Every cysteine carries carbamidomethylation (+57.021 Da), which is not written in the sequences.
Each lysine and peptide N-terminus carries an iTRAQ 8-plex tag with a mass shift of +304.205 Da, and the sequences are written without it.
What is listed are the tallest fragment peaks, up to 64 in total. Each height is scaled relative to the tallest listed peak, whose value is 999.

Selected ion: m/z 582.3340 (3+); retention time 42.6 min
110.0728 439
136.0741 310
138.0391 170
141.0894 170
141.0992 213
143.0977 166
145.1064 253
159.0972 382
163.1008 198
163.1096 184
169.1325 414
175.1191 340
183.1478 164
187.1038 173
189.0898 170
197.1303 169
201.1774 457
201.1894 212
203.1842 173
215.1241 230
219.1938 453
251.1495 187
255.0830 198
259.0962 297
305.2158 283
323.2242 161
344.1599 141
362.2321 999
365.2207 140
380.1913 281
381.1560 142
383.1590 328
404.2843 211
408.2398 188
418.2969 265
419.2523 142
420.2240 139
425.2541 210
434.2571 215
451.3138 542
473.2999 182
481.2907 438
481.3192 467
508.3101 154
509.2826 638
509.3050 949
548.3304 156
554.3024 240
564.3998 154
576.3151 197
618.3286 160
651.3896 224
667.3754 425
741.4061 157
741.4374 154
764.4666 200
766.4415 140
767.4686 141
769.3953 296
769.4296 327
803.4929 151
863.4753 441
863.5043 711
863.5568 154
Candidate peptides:
- GFPYLPVLEHLR, 0.99
Modified residues: only the fixed ones; Chemical formula: C77[13C]7H129N20[15N]O19; Monoisotopic mass: 1743.9979 Da; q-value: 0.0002; Neutral mass: 1743.980 Da; Order taken from the database: P3-Y4, P6-V7, H10-L11
Peak assignments:
* 110.0728 = Imm-H
* 136.0741 = Imm-Y
* 175.1191 = y1
* 362.2321 = b1
* 380.1913 = internal-LEH
* 408.2398 = y3-NH3
* 425.2541 = y3
* 509.3050 = b2
* 554.3024 = y4
* 576.3151 = internal-PVLEH
* 667.3754 = y5
* 769.4296 = b4
* 863.5043 = y7

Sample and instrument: The sample under study is from Arachis hypogaea. The sample: run type: fraction series; material: shell; extract: high-pH reversed-phase peptide fraction; itraq channels: mixed treatment conditions. Proteins were digested with trypsin. The instrument used was TripleTOF 5600.